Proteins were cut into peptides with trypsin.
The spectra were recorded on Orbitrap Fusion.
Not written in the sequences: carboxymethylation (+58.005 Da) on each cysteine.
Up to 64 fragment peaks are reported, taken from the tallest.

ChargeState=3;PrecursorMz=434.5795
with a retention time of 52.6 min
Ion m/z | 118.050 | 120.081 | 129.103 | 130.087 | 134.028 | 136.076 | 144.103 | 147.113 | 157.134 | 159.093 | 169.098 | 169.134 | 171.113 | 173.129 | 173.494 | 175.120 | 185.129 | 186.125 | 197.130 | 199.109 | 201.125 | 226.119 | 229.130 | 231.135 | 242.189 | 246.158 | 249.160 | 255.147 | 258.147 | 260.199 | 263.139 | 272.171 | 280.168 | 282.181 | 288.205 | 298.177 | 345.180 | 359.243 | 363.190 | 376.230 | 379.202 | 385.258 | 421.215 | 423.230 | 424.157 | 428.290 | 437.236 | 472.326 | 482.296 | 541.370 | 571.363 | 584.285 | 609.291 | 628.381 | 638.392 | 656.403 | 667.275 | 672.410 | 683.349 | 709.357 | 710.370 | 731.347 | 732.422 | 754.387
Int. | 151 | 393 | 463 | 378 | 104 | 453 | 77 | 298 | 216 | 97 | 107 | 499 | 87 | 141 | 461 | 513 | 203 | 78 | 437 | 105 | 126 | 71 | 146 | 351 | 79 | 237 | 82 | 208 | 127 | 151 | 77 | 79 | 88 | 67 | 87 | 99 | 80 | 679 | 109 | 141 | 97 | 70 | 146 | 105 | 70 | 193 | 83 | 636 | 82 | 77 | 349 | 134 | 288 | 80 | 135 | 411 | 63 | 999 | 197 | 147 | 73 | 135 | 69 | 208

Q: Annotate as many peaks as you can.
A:
* 175.120 = y1
* 246.158 = y2
* 359.243 = y3
* 472.326 = y4
* 732.422 = y6
* 242.189 = b2
* 731.347 = b6
* 229.130 = y2-NH3

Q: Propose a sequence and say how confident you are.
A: IKNVDCVLLAR
Estimated probability: 99%

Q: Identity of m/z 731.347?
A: The identity of the m/z 731.347 peak is b6: the first 6 residues (IKNVDC), charge 1+.

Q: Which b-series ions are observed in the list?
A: b2 and b6.

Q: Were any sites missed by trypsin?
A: missed=1; after K2.